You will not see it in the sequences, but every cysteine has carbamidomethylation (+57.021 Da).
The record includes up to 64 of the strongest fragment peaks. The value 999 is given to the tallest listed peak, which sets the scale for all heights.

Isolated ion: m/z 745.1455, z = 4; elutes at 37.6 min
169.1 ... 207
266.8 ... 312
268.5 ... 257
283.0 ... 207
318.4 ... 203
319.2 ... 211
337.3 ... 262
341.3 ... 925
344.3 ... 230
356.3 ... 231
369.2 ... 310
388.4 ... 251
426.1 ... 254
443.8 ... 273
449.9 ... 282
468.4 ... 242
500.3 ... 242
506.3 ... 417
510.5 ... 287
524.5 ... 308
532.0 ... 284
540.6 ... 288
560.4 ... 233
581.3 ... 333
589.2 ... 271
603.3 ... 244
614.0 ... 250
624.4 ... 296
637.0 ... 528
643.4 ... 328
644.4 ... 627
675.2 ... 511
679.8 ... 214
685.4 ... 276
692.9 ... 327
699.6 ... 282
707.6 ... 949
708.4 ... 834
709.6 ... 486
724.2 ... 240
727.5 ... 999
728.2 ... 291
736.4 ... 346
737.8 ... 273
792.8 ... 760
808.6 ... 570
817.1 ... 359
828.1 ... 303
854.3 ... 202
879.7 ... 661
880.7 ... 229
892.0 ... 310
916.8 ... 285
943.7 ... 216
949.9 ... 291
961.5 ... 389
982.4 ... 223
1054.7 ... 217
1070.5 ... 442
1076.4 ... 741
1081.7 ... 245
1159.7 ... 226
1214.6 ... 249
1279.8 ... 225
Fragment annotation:
ion	m/z
b3-18	337.3
y3	341.3
b9^2	524.5
b12^2	699.6
y7	707.6
b20^3	724.2
y8	808.6
y9	879.7
y9 M+1	880.7
b16^2	892.0
y11	1081.7
y13-17	1279.8
Best hit: RTPPQQPQNPRPGQVTNTTATPTPAPPK [0.90]
Modified residues: none
Calculated monoisotopic mass: 2976.5530 Da
Explained intensity: 23%
Bond coverage: 8 of 27
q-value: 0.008
From protein: MutT/nudix family protein (DR_0550, Q9RWW5)
Neutral mass: 2976.553 Da
Stretches of unproven order: R1-N9, P10-P12, G13-T16, P22-A25, P26-K28

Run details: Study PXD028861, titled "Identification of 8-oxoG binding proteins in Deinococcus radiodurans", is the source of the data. The specimen is from Deinococcus radiodurans R1 = ATCC 13939 = DSM 20539. Recorded for this sample: strain: R1 (ATCC 13939); material: whole-cell lysate; genotype: wild type; treatment: 8-oxoG-modified RNA bait; medium: TGY; time: harvested at OD600 0.8; extract: RNA affinity pull-down eluate. Digestion: trypsin. Fragmentation: HCD. Fragment m/z values are accurate only to about 0.5.